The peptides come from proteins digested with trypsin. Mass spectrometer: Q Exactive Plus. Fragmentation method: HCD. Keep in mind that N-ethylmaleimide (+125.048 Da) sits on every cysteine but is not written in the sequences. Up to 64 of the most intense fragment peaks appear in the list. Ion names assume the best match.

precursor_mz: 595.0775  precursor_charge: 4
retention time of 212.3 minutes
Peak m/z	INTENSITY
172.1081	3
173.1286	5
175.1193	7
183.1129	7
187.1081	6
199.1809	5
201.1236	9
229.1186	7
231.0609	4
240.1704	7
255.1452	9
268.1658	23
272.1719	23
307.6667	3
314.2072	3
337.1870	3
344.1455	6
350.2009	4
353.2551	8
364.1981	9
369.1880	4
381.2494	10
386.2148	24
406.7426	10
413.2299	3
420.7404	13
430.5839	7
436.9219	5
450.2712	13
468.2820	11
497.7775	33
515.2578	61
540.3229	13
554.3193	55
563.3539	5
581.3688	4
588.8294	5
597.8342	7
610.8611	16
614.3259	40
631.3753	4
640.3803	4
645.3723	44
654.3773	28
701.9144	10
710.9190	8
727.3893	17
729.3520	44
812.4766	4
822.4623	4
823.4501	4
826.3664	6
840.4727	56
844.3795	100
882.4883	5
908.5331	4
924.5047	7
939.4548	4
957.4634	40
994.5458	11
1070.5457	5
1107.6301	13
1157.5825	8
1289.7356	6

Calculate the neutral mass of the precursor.
Taking the proton mass 1.00728 off the m/z and then multiplying by 4 gives 2376.281 Da.

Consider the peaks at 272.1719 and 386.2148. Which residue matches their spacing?
The peaks are 114.0429 apart, matching asparagine (N) with residue mass 114.0429.

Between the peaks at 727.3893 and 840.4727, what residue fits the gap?
It works out to 113.0834, which fits leucine or isoleucine (L/I) (residue mass 113.0841).

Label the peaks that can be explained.
y1+ +R 175.12
y2+ +P 272.17
y3+ +N 386.21
y4+ +E 515.26
y5+ +V 614.33
y5++ 307.67
y6+ +D 729.35
y7+ +D 844.38
y8+ +L 957.46
y9+ +L 1070.55
y10+ +S 1157.58
b3+ +KFH 413.23
b6+ +SQV 727.39
b6++ 364.20
b7+ +I 840.47
b7++ 420.74
b9+ +PG 994.55
b9++ 497.78
b10+ +L 1107.63
b10++ 554.32
b11++ +L 610.86
b12++ +S 654.38
b13++ +L 710.92
b16++ +LDD 882.49
y2-NH3+ 255.15
y3-NH3+ 369.19
y7-H2O+ 826.37
y8-H2O+ 939.45
b7-H2O+ 822.46
b7-NH3+ 823.45
b12-H2O+ 1289.74
b12-H2O++ 645.37
b13-H2O++ 701.91
a7+ 812.48
internal LS-CO 173.13
internal LS-H2O 183.11
internal LS 201.12
internal LD 229.12
internal DD 231.06
internal IPG 268.17
internal LLS 314.21
internal LDD 344.15
internal IPGL 381.25
internal PGLLS 468.28
internal PGLLSL 581.37

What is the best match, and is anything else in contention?
1. KFHSQVIPGLLSLLDDVENPR (very strong, 99%)

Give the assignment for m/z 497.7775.
The ion b9++ gives the peak at m/z 497.7775; it corresponds to the first 9 residues (KFHSQVIPG), charge 2+.

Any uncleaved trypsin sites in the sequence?
The number of missed sites is 1: after K1.

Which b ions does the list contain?
b3, b6, b7, b9, b10, b11, b12, b13 and b16.

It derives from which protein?
FI07923p (Karybeta3, Q9VN44), residues 438 to 458.